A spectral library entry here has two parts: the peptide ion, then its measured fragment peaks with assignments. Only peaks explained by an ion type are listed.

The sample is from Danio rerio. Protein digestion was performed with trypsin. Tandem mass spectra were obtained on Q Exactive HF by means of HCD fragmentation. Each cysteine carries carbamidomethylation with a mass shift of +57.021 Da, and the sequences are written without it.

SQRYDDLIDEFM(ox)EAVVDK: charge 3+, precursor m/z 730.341
(147.11, 383) y1; (262.14, 377) y2; (361.21, 227) y3
(477.73, 136) y8^2; (660.35, 125) y6; (765.31, 501) b6
(878.40, 999) b7; (890.46, 117) y8-64; (954.46, 210) y8
(991.49, 398) b8; (1106.52, 175) b9; (1198.53, 300) y10
(1235.56, 131) b10; (1236.55, 139) b10 iso1
Probability: 99%